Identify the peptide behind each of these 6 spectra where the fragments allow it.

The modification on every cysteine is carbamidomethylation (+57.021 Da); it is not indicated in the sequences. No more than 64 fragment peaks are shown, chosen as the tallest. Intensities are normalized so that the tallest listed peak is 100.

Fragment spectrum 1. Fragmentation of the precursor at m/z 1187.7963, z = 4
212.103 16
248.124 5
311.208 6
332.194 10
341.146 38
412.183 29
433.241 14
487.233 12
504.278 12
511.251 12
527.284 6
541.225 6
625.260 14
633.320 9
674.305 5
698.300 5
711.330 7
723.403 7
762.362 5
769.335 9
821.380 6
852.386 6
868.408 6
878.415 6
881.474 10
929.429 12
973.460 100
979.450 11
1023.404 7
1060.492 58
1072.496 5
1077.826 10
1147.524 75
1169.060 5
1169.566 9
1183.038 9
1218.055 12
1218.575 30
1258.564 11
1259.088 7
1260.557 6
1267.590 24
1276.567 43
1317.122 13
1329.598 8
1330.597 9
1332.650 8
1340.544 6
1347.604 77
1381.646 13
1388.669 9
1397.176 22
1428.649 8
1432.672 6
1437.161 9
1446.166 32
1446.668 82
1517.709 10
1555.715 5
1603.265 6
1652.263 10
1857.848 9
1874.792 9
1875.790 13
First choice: SLKS(+79.97)EPVGTPNIEENKADSSAEAVVEEPNEAVAESSPNEEATGQK - 60%; S(+79.97)LKSEPVGTPNIEENKADSSAEAVVEEPNEAVAESSPNEEATGQK - 40%
Too few site-determining ions to place the modification firmly.
Ions assigned (best match): 212.103 int(PN), 311.208 b3-18, 332.194 y3, 341.146 int(EPN), 412.183 int(PNEA), 433.241 y4, 487.233 y9^2, 504.278 y5, 511.251 int(PNEAV), 527.284 b5-98, 541.225 int(PNEEA), 625.260 b5, 633.320 y6, 674.305 y13^2, 723.403 b7-98, 762.362 y7, 821.380 b7, 881.474 b9-98, 929.429 y18^2, 973.460 y9, 979.450 b9, 1060.492 y10, 1077.826 b30^3, 1147.524 y11, 1169.060 b23-98^2, 1169.566 b23-98^2 isotope, 1218.055 b23^2, 1218.575 b23^2 isotope, 1258.564 y12-18, 1267.590 b24^2, 1276.567 y12, 1317.122 b25^2, 1329.598 b38^3, 1332.650 b26-98^2, 1347.604 y13, 1381.646 b26^2, 1397.176 b27-98^2, 1428.649 y14-18, 1432.672 b13, 1437.161 b27-18^2, 1446.166 b27^2, 1446.668 y14, 1517.709 y15, 1857.848 y18

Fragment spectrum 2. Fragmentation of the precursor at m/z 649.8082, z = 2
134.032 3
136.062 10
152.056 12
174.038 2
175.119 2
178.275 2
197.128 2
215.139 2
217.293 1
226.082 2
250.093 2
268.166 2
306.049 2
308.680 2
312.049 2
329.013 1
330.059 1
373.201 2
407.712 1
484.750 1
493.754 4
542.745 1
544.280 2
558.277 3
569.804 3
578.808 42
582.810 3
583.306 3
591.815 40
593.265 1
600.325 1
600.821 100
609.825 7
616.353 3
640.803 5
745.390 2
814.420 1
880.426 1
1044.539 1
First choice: LTATS(+79.97)EPTSRR - 98%
Monoisotopic mass: 1297.6027 Da | Explained intensity: 48%
Ions assigned: 175.119 y1, 197.128 b2-18, 215.139 b2, 268.166 b3-18, 308.680 y5^2, 373.201 y6^2, 407.712 y7-98^2, 493.754 y9-98^2, 542.745 y9^2, 544.280 y10-98^2, 593.265 y10^2, 600.821 p-98^2, 616.353 y5, 640.803 p-18^2, 745.390 y6, 814.420 y7-98

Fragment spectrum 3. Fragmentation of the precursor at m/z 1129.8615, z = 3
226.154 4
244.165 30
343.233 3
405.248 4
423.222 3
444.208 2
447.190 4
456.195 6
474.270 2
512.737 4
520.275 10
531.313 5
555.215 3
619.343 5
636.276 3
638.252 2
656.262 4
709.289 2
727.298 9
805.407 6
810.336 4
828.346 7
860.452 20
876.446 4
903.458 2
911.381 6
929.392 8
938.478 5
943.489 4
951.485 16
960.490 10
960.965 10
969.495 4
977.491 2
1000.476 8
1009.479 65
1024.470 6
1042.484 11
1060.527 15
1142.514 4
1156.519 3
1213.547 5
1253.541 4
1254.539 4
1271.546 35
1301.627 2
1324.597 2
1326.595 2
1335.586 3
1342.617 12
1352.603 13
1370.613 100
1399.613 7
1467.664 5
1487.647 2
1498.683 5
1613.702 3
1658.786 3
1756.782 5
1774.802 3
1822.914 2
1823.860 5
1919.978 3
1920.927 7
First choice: HSDNTTATTINDVPPPIDVGEATT(+79.97)PTMTSVPK - 90%; HSDNTTATTINDVPPPIDVGEAT(+79.97)TPTMTSVPK - 10%
Too few site-determining ions to place the modification firmly.
Monoisotopic mass: 3386.5589 Da | Explained intensity: 82%
Ions assigned (best match): 226.154 y2-18, 244.165 y2, 343.233 y3, 405.248 int(PPPI), 423.222 int(PPID), 444.208 int(TIND), 456.195 b9-18^2, 512.737 b10-18^2, 520.275 int(PPPID), 531.313 y5, 555.215 b5, 619.343 int(PPPIDV), 636.276 b12^2, 638.252 b6-18, 656.262 b6, 709.289 b7-18, 727.298 b7, 810.336 b8-18, 828.346 b8, 860.452 y8, 911.381 b9-18, 929.392 b9, 943.489 y9-98, 960.490 y19-98^2, 1000.476 y19-18^2, 1009.479 y19^2, 1024.470 b10-18, 1042.484 b10, 1142.514 y10, 1156.519 b11, 1213.547 y11, 1253.541 b12-18, 1254.539 b12-18 isotope, 1271.546 b12, 1301.627 y13-98, 1342.617 a13, 1352.603 b13-18, 1370.613 b13, 1399.613 y13, 1467.664 b14, 1498.683 y14, 1613.702 y15, 1822.914 y18-98, 1919.978 y19-98

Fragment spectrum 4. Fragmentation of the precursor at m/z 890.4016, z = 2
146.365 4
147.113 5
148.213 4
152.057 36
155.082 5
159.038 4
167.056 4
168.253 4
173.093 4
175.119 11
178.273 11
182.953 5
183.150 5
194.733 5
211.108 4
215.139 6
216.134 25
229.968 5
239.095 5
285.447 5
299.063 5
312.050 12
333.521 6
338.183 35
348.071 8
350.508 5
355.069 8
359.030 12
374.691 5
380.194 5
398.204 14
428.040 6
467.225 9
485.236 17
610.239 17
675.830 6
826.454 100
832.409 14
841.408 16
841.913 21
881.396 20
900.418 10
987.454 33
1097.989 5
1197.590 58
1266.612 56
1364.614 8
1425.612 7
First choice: unidentified

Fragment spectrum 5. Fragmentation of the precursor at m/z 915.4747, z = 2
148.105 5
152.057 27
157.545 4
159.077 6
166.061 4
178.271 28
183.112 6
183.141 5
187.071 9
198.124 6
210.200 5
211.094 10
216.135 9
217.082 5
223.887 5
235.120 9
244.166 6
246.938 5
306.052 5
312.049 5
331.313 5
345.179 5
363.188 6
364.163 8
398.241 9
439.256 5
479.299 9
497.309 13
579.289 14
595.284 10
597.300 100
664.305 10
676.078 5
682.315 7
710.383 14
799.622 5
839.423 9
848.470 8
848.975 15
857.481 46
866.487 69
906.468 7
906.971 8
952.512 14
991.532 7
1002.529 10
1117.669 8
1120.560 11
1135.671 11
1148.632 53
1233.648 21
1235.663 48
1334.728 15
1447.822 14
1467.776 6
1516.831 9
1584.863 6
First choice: KSS(+79.97)LVSPVLEIPHESK - 55%; KS(+79.97)SLVSPVLEIPHESK - 40%
Too few site-determining ions to place the modification firmly.
Ions assigned (best match): 198.124 b2-18, 216.135 b2, 217.082 int(ES), 235.120 int(PH), 345.179 y3-18, 363.188 y3, 364.163 int(PHE), 398.241 b4-98, 439.256 int(PVLE), 497.309 b5-98, 579.289 y5-18, 595.284 b5, 597.300 y5, 664.305 b6-18, 682.315 b6, 710.383 y6, 839.423 y7, 866.487 p-98^2, 906.468 p-18^2, 906.971 p-17^2, 952.512 y8, 991.532 b9, 1120.560 b10, 1135.671 b11-98, 1148.632 y10, 1233.648 b11, 1235.663 y11, 1334.728 y12, 1447.822 y13, 1467.776 b13, 1516.831 y14-98

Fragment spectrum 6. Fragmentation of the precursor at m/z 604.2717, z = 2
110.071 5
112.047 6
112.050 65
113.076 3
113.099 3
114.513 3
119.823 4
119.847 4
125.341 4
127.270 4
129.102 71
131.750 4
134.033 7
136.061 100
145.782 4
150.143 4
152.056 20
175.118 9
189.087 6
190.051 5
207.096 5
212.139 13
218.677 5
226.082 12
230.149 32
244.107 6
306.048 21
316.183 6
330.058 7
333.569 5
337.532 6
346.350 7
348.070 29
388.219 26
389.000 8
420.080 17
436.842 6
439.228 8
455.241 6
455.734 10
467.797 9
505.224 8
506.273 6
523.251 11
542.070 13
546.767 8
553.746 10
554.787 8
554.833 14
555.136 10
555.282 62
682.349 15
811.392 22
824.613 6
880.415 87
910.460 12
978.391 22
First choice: TKS(+79.97)ESGVTYR - 99%
Monoisotopic mass: 1206.5282 Da | Explained intensity: 31%
Ions assigned: 175.118 y1, 212.139 b2-18, 230.149 b2, 439.228 y3, 553.746 y9^2, 555.282 p-98^2, 682.349 y6, 811.392 y7, 880.415 y8-98, 978.391 y8

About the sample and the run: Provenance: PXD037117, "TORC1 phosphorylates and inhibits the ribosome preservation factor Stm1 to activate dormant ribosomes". Species in the dataset: Saccharomyces cerevisiae and Homo sapiens. What were the spectra measured on? Orbitrap Fusion Lumos.